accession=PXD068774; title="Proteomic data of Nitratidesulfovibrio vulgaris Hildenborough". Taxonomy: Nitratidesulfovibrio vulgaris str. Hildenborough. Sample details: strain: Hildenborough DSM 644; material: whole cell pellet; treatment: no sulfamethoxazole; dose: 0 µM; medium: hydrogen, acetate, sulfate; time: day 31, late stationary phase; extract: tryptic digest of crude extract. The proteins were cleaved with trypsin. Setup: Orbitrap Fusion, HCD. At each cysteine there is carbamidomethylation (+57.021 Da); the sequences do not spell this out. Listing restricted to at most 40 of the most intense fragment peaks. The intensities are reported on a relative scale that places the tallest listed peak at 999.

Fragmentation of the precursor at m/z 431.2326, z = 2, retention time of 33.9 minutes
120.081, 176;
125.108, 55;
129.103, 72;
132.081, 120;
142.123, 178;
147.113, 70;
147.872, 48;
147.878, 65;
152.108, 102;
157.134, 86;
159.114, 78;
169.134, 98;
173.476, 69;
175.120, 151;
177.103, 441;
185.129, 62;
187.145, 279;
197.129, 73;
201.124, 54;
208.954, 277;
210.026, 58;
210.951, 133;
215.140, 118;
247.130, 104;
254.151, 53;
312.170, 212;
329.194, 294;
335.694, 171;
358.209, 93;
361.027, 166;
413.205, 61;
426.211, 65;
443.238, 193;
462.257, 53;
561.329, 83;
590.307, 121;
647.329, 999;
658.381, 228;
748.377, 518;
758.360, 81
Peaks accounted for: 120.081 is F immonium, 175.120 is y1, 187.145 is a2, 197.129 is b2-H2O, 215.140 is b2, 254.151 is b3-H2O, 312.170 is y3-NH3, 329.194 is y3, 426.211 is y4-NH3, 443.238 is y4, 590.307 is y5, 647.329 is y6, 748.377 is y7
Likeliest peptide: LTGFNPGR (99%)
PTMs: none
Error: +0.2 ppm
Bonds covered: 6 of 7
Protein match: Reductase, transmembrane subunit, putative (DVU_1286, Q72CJ7)
Residues: 223-230
Order not shown by the fragments: P6-G7